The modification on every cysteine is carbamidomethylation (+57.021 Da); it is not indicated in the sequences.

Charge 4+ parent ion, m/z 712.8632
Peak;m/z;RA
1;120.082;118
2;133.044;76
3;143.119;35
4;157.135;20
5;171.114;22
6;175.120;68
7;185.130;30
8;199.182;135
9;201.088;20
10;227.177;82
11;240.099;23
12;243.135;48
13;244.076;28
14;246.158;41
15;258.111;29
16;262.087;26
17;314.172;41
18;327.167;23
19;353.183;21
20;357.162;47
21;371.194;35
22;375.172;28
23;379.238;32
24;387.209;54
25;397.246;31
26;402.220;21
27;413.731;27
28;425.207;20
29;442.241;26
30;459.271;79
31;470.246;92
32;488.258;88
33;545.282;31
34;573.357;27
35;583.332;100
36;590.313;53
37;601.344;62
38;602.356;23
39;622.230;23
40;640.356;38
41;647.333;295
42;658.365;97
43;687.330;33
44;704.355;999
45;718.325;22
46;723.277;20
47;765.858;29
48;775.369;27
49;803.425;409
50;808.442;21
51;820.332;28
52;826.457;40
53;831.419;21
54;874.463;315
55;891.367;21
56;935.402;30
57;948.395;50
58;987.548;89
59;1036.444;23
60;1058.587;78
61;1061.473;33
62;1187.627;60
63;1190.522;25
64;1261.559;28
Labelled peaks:
| m/z | ion |
|---|---|
| 175.120 | y1 |
| 246.158 | y2 |
| 459.271 | y4 |
| 590.313 | y5 |
| 647.333 | y6 |
| 704.355 | y7 |
| 803.425 | y8 |
| 402.220 | y8++ |
| 874.463 | y9 |
| 987.548 | y10 |
| 1058.587 | y11 |
| 1187.627 | y12 |
| 227.177 | b2 |
| 387.209 | b3 |
| 488.258 | b4 |
| 601.344 | b5 |
| 658.365 | b6 |
| 826.457 | b8 |
| 442.241 | y4-NH3 |
| 687.330 | y7-NH3 |
| 470.246 | b4-H2O |
| 583.332 | b5-H2O |
| 640.356 | b6-H2O |
| 808.442 | b8-H2O |
| 199.182 | a2 |
| 143.119 | int IG-CO |
| 157.135 | int AL-CO |
| 171.114 | int IG |
| 185.130 | int AL |
| 201.088 | int EA |
| 240.099 | int EQ-H2O |
| 243.135 | int LE |
| 244.076 | int CT-H2O |
| 258.111 | int EQ |
| 262.087 | int CT |
| 314.172 | int LEA |
| 327.167 | int GPAT |
| 353.183 | int EQL-H2O |
| 357.162 | int ICT-H2O |
| 371.194 | int EQL |
| 375.172 | int ICT |
| 120.082 | imm F |
| 133.044 | imm C(cam) |
Peptide: LICTIGPATCGFEQLEALAVGGMNVAR (almost certain, 99%)
Modified residues: only the fixed ones; Precursor mass error: +5.5 ppm; Explained intensity: 88%; Backbone bonds with an ion: 17 of 26; Precursor neutral mass: 2847.424 Da; Stretches of unproven order: P7-A8, T9-L15, N24-V25

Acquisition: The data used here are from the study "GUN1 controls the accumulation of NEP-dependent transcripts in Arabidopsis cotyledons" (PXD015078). Source organism: Arabidopsis thaliana. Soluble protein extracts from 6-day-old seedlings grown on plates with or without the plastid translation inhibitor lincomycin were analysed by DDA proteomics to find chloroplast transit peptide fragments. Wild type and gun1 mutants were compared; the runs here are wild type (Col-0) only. enzyme=trypsin. Spectrometer: Q Exactive.